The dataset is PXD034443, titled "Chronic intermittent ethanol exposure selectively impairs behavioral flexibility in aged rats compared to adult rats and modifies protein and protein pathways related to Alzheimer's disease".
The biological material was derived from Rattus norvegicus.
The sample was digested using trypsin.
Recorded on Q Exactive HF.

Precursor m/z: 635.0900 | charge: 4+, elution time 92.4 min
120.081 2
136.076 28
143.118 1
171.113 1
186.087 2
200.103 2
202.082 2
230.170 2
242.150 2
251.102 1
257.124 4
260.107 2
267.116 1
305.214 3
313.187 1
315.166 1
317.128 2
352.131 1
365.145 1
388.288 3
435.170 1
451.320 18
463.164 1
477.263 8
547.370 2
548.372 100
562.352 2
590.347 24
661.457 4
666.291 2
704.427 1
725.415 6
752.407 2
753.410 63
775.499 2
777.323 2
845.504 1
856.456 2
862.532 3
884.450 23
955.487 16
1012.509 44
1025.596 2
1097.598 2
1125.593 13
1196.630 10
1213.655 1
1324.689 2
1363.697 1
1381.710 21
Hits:
- (+304.21)-GDLYMAGLAQGMYSNLPK(+304.21) [0.99]
Modifications: a TMTpro tag on the N-terminus and a TMTpro tag on K18; Formula: C101[13C]14H183N23[15N]4O32S2; Share of listed intensity explained: 95%; Bonds covered: 16 of 17; Observed mass: 2536.331 Da
Annotated peaks:
y2	548.372
b4	753.410
b7	1012.509
Y immonium	136.076
b3	590.347
b5	884.450
b11	1381.710
y1	451.320
b6	955.487
b8	1125.593
b9	1196.630
b2	477.263
a4	725.415
y3	661.457
internal-AQG	257.124
y5	862.532
tag ion	305.214
internal-MAG	260.107
internal-QGM	317.128
y6	1025.596
y4	775.499
internal-SN	202.082
internal-AQ	200.103
a5	856.456
a8	1097.598
internal-AGL	242.150
b10	1324.689
internal-QG	186.087
a3	562.352
internal-YSN	365.145
b11-H2O	1363.697
internal-GL-CO	143.118
internal-YS	251.102
y5-NH3	845.504
internal-LAQ	313.187
y8	1213.655
internal-GL	171.113
internal-GMY	352.131
internal-SNL	315.166